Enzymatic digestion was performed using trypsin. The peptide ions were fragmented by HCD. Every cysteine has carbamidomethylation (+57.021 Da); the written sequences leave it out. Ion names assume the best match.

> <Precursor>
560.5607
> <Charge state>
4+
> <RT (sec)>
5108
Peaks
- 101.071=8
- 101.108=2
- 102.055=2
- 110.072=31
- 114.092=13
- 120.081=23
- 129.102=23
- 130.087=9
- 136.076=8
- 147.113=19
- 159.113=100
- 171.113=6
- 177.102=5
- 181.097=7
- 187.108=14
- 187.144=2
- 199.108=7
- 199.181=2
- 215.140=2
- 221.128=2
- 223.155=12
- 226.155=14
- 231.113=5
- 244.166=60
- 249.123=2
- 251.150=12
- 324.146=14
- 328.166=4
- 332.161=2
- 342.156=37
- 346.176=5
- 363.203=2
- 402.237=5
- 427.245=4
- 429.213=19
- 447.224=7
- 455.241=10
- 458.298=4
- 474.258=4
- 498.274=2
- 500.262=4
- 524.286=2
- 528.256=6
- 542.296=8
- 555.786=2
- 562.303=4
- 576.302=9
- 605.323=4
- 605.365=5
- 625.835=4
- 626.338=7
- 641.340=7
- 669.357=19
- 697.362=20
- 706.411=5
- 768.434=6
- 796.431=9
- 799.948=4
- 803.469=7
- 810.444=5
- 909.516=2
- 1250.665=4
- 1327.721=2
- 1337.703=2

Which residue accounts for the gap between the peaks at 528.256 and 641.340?
Here the gap is 113.084, a match for leucine or isoleucine (L/I) with its residue mass of 113.084.

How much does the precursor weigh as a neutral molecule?
M = (m/z − 1.00728) × 4 = 2238.214 Da.

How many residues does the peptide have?
20 amino acid residues.

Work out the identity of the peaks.
immonium Q = 101.071; immonium K = 101.108; immonium E = 102.055; immonium H = 110.072; immonium F = 120.081; y1-H2O+ = 129.102; y1-NH3+ = 130.087; y1+ = 147.113; a2+ = 159.113; int PT-CO = 171.113; int PT-H2O = 181.097; b2+ = 187.108; int TI-CO = 187.144; int PT = 199.108; int TI = 215.140; int TF-CO = 221.128; int HL-CO = 223.155; y2-H2O+ = 226.155; int TF-H2O = 231.113; y2+ = 244.166; int TF = 249.123; int HL = 251.150; int PTF-H2O = 328.166; int GFH = 342.156; int PTF = 346.176; y7++ = 402.237; int PTFT = 447.224; int GFHL = 455.241; y4+ = 458.298; a5+ = 500.262; b5+ = 528.256; b10++ = 555.786; b11++ = 605.323; y5+ = 605.365; b6+ = 641.340; b12++ = 669.357; int PSREVQ = 697.362; y6+ = 706.411; y14++ = 799.948; y7+ = 803.469; b12+ = 1337.703

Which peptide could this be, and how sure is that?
{"SVGFHLPSREVQVPTFTIPK": 0.99}

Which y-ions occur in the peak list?
y1, y2, y4, y5, y6, y7 and y14.